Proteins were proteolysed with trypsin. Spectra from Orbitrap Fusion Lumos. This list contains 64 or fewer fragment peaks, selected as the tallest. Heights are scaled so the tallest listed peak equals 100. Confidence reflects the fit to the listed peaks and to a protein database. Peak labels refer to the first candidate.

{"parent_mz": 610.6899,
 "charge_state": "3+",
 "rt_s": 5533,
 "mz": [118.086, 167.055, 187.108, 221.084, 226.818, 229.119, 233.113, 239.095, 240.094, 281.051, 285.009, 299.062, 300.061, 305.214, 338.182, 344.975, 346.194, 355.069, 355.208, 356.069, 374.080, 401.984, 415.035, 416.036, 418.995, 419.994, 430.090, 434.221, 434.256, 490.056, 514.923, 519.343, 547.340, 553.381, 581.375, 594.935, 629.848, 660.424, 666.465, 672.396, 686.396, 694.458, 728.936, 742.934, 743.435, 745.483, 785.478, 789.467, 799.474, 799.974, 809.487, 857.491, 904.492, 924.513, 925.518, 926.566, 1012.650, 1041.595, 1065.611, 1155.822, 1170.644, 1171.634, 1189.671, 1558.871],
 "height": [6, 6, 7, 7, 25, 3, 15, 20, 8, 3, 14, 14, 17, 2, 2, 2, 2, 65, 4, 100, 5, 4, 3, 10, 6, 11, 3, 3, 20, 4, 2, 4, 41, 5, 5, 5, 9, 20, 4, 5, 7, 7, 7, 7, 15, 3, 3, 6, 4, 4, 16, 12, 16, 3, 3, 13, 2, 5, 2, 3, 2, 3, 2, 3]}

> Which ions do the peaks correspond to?
118.086 [y1+], 233.113 [y2+], 305.214 [intact tag], 346.194 [y3+], 355.208 [int. PTR], 434.256 [b1+], 519.343 [a2+], 547.340 [b2+], 581.375 [int. PTRLL], 629.848 [b8++], 660.424 [b3+], 686.396 [b9++], 694.458 [int. PTRLLL], 742.934 [b10++], 789.467 [b4+], 799.474 [b11++], 799.974 [b11++ isotope], 904.492 [b5+], 926.566 [y8+], 1041.595 [y9+], 1170.644 [y10+]

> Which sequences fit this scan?
(tmtpro)-ELLEDPTRLLLDV
Conf.: firm

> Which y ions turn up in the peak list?
y1, y2, y3, y8, y9 and y10.